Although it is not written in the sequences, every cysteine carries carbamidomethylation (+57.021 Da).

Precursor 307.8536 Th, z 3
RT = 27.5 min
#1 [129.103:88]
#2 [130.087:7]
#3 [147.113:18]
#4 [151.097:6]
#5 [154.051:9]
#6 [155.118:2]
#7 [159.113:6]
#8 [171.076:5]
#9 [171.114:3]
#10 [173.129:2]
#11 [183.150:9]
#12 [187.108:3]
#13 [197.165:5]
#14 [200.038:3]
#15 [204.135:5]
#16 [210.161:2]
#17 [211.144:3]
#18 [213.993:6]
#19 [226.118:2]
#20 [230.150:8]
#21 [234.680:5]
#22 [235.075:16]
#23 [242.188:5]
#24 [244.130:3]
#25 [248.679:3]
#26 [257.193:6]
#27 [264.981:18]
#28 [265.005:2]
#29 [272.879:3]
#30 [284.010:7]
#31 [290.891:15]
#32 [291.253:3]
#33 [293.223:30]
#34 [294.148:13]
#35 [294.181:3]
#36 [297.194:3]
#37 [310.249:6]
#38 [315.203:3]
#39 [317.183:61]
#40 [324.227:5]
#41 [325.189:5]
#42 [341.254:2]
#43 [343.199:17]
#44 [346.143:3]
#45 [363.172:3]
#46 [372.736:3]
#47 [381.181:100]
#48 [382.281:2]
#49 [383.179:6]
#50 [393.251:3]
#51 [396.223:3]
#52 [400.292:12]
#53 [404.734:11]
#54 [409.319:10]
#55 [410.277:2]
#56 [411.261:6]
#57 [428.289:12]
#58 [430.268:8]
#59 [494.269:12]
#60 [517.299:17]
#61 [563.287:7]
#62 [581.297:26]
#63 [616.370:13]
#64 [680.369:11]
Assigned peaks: y1-H2O = 129.103 | y1-NH3 = 130.087 | y1 = 147.113 | y2-CH4SO = 230.150 | b2 = 242.188 | y2 = 294.148 | int(KVS-H2O) = 297.194 | int(KVS) = 315.203 | y3-CH4SO = 317.183 | b3-NH3 = 324.227 | b3 = 341.254 | y3-H2O = 363.172 | y7-CH4SO^2 = 372.736 | y3 = 381.181 | y7-NH3^2 = 396.223 | a4 = 400.292 | y7^2 = 404.734 | b4-H2O = 410.277 | b4-NH3 = 411.261 | b4 = 428.289 | y4-CH4SO = 430.268 | y4 = 494.269 | y5-CH4SO = 517.299 | y5-H2O = 563.287 | y5 = 581.297 | y6-CH4SO = 616.370 | y6 = 680.369
Best candidate: IKVSLSM(ox)K [firm]
Mods: oxidation on M7
Molecular formula: C40H76N10O12S
Precursor error: +2.7 ppm
Species: Homo sapiens

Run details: Organism(s): Homo sapiens. Digestion: trypsin. The method of fragmentation was HCD.